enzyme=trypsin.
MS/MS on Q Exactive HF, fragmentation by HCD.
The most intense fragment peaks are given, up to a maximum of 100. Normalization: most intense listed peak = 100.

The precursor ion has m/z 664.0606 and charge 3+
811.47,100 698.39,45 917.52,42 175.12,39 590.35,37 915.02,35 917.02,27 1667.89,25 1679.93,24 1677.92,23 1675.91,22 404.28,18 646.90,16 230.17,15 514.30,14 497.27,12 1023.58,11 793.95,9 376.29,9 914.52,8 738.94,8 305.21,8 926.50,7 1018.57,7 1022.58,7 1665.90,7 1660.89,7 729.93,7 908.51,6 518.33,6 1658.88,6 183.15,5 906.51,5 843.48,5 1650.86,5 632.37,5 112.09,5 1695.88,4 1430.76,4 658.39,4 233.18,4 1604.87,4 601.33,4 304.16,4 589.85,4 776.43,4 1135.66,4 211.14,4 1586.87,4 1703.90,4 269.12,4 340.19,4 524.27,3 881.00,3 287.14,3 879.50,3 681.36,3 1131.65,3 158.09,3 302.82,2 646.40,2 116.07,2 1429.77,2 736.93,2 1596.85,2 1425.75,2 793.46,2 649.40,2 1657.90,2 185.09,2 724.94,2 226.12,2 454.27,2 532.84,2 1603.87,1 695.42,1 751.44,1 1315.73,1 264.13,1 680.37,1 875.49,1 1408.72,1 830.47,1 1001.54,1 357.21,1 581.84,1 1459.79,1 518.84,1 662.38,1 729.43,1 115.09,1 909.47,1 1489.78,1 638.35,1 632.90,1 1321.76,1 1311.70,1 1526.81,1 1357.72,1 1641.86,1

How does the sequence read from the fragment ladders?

Precursor m/z 664.0606 at 3+ works out to 1989.160 Da neutral mass.

With water plus a proton (19.018) as the starting point, the y ladder from the C-terminus reads:
y1 175.12: +156.10 = R
y2 304.16: +129.04 = E
y4 514.30: +210.14 = a gap that fits L/I + P (order open)
y5 601.33: +87.03 = S
y6 698.39: +97.06 = P
y7 811.47: +113.08 = L/I
y8 926.50: +115.03 = D
Difference between MH+ and the last y ion: 1063.67 = an open gap

The b ladder begins at 1.007 (a proton) and is read from the N-terminus:
b1 404.28: +403.27 = V with the terminal +304.21
b2 518.33: +114.05 = N
b3 632.37: +114.04 = N

Across the two ladders, b 632.37 to the complement of y 926.50: 432.30 = K(+304.21)

That gives (tmtpro)-VNNK(tmtpro)DLPS(210.14 Da)ER; these steps do not settle the rest. Any L could be I.

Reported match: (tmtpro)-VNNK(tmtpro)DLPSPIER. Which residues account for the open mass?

- PI: calculated 210.137, observed 210.14
Total: 1989.150 Da calculated, 1989.160 Da from the precursor.

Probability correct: 0.99
Marked peaks:
  112.09 Imm-R-NH3
  158.09 y1-NH3+
  175.12 y1+
  183.15 internal LP-CO
  185.09 internal PS
  211.14 internal LP
  287.14 y2-NH3+
  304.16 y2+
  305.21 whole tag
  340.19 internal PIE
  376.29 a1+
  404.28 b1+
  497.27 y4-NH3+
  514.30 y4+
  518.33 b2+
  524.27 internal PSPIE
  532.84 b4++
  581.84 b5-NH3++
  590.35 b5++
  601.33 y5+
  632.37 b3+
  646.90 b6++
  658.39 precursor-NH3+++
  662.38 internal NK(tmtpro)D
  680.37 y6-H2O+
  681.36 y6-NH3+
  695.42 b7++
  698.39 y6+
  729.93 b8-H2O++
  736.93 y10++
  738.94 b8++
  776.43 internal NNK(tmtpro)D
  793.46 y7-H2O+
  793.95 y11++
  811.47 y7+
  909.47 y8-NH3+
  926.50 y8+